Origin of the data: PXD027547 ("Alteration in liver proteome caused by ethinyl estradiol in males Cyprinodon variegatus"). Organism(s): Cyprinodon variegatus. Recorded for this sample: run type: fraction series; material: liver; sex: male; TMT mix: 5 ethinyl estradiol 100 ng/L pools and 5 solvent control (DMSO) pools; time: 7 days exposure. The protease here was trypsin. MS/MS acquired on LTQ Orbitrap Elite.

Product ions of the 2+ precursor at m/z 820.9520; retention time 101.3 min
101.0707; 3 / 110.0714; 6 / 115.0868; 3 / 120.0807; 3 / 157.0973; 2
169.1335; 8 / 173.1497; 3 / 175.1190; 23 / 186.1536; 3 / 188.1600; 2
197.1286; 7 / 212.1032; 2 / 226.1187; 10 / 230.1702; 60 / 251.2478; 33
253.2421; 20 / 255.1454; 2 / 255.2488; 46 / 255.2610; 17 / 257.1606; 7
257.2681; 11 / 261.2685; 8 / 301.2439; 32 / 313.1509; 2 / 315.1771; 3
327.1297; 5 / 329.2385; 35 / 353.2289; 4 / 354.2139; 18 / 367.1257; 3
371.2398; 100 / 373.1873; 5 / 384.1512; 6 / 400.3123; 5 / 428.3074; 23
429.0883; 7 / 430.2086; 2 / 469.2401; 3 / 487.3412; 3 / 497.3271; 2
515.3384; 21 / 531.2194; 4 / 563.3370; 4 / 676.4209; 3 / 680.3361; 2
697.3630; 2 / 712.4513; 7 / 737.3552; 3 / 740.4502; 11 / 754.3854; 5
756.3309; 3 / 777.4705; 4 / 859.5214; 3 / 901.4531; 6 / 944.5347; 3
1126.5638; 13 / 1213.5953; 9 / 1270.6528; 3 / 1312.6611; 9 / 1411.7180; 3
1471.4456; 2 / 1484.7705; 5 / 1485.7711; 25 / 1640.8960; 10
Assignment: [TMT6plex]-VVSPQFGPNDPVR
Estimated confidence: very strong
Modified residues: a TMT 6/10/11-plex tag on the N-terminus
Formula: C71[13C]4H118N19[15N]O21
Precursor mass error: +0.6 ppm
Intensity explained: 68%
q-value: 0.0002
Species: Cyprinodon variegatus
Precursor neutral mass: 1639.889 Da
Order taken from the database: P4-Q5, P8-D10, P11-V12
Marked peaks: 371.2398 y3; 230.1702 cleaved tag; 329.2385 b1; 301.2439 a1; 175.1190 y1; 428.3074 b2; 515.3384 b3; 354.2139 y3-NH3; 1126.5638 y10; 740.4502 b5; 1640.8960 prec; 226.1187 int PQ; 1213.5953 y11; 1312.6611 y12; 169.1335 int PV-CO; 197.1286 int PV; 712.4513 a5; 257.1606 y2-NH3; 901.4531 y8; 384.1512 int GPND; 754.3854 y7; 327.1297 int PND; 373.1873 int PQF; 400.3123 a2; 353.2289 y3-H2O; 487.3412 a3; 1270.6528 b10; 737.3552 y7-NH3; 120.0807 immonium F; 944.5347 b7; 101.0707 immonium Q; 469.2401 y4-NH3; 212.1032 int PN; 313.1509 int SPQ; 680.3361 y6-NH3; 430.2086 int PQFG; 697.3630 y6; 497.3271 b3-H2O